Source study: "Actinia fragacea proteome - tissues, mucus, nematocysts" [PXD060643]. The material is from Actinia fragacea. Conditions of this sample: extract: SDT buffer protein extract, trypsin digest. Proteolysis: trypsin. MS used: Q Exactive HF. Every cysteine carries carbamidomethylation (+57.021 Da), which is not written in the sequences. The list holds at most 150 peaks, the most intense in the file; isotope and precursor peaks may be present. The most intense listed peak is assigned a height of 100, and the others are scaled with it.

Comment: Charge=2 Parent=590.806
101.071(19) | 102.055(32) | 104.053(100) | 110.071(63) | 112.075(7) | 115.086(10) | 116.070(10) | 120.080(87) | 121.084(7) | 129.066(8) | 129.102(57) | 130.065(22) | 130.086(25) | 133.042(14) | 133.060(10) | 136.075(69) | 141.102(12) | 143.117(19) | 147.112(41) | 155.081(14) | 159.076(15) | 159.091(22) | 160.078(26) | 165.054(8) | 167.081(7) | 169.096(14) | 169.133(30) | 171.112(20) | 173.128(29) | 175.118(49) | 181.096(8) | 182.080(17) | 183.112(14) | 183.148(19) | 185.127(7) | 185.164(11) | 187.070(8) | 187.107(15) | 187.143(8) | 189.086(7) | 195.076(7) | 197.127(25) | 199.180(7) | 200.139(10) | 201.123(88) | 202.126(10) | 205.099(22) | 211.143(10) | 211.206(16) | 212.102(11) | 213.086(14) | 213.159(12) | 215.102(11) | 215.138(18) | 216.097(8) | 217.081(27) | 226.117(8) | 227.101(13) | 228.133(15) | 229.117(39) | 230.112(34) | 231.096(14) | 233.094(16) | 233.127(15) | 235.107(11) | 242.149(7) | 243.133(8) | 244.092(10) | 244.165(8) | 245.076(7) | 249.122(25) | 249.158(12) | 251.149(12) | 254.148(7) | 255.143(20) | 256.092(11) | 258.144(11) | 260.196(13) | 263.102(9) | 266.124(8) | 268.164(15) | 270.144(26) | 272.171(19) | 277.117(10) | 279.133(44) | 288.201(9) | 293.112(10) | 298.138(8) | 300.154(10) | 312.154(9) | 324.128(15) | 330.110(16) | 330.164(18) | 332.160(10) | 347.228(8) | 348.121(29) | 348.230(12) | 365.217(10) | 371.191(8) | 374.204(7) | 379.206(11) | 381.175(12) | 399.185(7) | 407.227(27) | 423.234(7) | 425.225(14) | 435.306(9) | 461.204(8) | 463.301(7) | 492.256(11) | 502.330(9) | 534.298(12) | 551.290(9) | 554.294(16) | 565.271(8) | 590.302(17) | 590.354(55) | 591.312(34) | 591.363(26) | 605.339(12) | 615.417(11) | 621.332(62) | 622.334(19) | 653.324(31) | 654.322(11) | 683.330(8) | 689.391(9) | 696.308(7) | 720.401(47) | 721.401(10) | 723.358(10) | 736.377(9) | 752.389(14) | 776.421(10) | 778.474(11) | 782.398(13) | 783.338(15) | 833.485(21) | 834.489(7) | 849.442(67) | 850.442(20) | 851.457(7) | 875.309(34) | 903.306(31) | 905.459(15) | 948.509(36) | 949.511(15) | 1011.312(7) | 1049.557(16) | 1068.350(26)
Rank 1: MTDLVSYVPR (confidence 0.99)
Theoretical neutral mass: 1179.5958 Da
Share of listed intensity explained: 22%
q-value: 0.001
Source protein: Ribokinase (LOC116291087, A0A6P8HC99)
Residues: 17-26
Measured neutral mass: 1179.597 Da
Peptide ends: one end was not made by the enzyme
Residues the ladder does not order: Y7-V8
Annotated peaks:
mz,ion
104.05,M immonium
136.08,Y immonium
175.12,y_1
205.10,a_2
233.09,b_2
255.14,y_2-NH3
272.17,y_2
312.15,int. TDL-H2O
330.11,b_3-H2O
330.16,int. TDL
348.12,b_3
461.20,b_4
534.30,y_4
621.33,y_5
622.33,y_5 13C
720.40,y_6
721.40,y_6 13C
833.49,y_7
834.49,y_7 13C
948.51,y_8
949.51,y_8 13C
1049.56,y_9